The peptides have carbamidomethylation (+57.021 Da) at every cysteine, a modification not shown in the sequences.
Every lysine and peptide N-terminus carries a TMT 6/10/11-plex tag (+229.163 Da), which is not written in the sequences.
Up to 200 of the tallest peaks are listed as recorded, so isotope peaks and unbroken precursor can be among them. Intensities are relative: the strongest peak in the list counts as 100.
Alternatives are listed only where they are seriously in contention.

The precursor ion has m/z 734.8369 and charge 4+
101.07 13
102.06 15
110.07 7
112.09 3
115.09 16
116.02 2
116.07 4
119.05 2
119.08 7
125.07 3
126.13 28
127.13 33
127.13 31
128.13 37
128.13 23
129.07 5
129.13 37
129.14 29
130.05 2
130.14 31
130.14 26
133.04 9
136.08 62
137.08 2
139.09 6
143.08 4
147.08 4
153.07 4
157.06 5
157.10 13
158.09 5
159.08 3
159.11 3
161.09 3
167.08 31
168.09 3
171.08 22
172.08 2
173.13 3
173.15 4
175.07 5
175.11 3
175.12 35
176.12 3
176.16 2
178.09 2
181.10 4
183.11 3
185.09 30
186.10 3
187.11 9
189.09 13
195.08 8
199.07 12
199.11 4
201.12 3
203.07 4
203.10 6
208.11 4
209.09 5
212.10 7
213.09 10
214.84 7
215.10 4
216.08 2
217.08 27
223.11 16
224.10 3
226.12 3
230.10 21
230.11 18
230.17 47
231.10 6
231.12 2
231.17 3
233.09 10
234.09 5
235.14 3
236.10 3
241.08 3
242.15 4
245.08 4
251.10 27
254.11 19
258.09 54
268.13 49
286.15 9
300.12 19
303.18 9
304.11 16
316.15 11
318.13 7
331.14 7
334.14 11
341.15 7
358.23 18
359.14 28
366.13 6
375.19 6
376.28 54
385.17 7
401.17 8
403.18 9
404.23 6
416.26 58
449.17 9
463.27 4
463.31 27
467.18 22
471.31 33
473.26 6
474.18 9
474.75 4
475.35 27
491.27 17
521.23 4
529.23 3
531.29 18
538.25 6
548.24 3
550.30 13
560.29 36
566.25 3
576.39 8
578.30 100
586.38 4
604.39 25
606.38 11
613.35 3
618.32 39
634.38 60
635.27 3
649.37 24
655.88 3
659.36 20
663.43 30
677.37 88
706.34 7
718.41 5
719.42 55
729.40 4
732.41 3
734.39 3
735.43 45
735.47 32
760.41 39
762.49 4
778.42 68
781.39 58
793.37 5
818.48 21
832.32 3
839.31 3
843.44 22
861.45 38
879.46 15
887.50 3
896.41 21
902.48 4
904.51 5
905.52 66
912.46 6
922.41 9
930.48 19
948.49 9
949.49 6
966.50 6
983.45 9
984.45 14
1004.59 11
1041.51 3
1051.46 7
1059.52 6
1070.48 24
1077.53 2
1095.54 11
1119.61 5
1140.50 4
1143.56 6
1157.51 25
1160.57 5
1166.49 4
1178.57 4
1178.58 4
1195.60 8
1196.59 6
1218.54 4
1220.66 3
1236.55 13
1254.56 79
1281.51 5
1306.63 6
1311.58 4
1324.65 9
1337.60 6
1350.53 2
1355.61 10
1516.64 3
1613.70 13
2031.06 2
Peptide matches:
- SSSSVTTSETQPCTPSSSDYSDLQR - 99%
Molecular formula: C115[13C]4H191N32[15N]O51S; Calculated monoisotopic mass: 2935.3192 Da; Error: -0.2 ppm; Share of listed intensity explained: 64%; Bonds covered: 22 of 24; Protein: Vasodilator-stimulated phosphoprotein (VASP, P50552); Taxon: Homo sapiens; Stretches of unproven order: S1-S2, P12-C13
Fragment matches:
578.30,b4
677.37,b5
1254.56,y11
778.42,b6
136.08,Y immonium
781.39,y6
416.26,y3
258.09,int(PC)
230.17,cleaved tag
760.41,b6-H2O
618.32,y5
861.45,b7-H2O
129.13,reporter
128.13,reporter
560.29,b4-H2O
175.12,y1
127.13,reporter
127.13,reporter
167.08,int(PS-H2O)
130.14,reporter
185.09,int(PS)
129.14,reporter
359.14,int(PCT)
126.13,reporter
251.10,int(YS)
217.08,int(SE)
130.14,reporter
1157.51,y10
649.37,a5
1070.48,y9
128.13,reporter
171.08,int(TS-H2O)
896.41,y7
230.10,int(PC-CO)
659.36,b5-H2O
300.12,int(TSE-H2O)
531.29,y4
230.11,int(TQ)
491.27,b3
223.11,int(YS-CO)
102.06,E immonium
879.46,b7
550.30,a4
189.09,int(TS)
157.10,int(PS-CO)
1236.55,y11-H2O
101.07,Q immonium
199.07,int(SE-H2O)
1095.54,b9
316.15,int(SDL)
1355.61,y12
213.09,int(ET-H2O)
233.09,int(YS-H2O)
948.49,b8-H2O
133.04,C(cam) immonium
286.15,y2-NH3
303.18,y2
474.18,int(PSSSD)
1324.65,b11
983.45,y8
187.11,int(SV)
212.10,int(TQ-H2O)
318.13,int(TSE)
366.13,int(SDY)
375.19,int(SSVT)
404.23,b2
1196.59,b10
203.10,int(TT)
1337.60,y12-H2O
1306.63,b11-H2O
473.26,b3-H2O
966.50,b8
949.49,b8-H2O iso1
231.10,int(ET)
157.06,int(SS-H2O)
158.09,y1-NH3
175.07,int(SS)
1178.57,b10-H2O
242.15,int(LQ)
181.10,int(TP-H2O)
463.27,a3
199.11,int(TP)
203.07,int(SD)
147.08,int(SS-CO)
168.09,int(PS-H2O) iso1
226.12,int(QP)
159.11,int(SV-CO)
201.12,int(VT)
161.09,int(TS-CO)
175.11,int(TT-CO)
112.09,R-NH3 immonium
231.17,cleaved tag iso1
176.12,y1 iso1
173.13,int(VT-CO)
186.10,int(PS) iso1
183.11,int(VT-H2O)
1077.53,b9-H2O
137.08,Y immonium iso1
172.08,int(TS-H2O) iso1
231.12,int(TQ) iso1

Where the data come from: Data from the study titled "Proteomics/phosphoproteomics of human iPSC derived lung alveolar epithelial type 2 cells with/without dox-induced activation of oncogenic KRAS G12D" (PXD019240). Species: Homo sapiens. Proteins were subjected to digestion with trypsin. Acquired on Q Exactive HF-X. These are deconvoluted peaks, so an ion of higher charge, the precursor included, can appear at its 1+ m/z.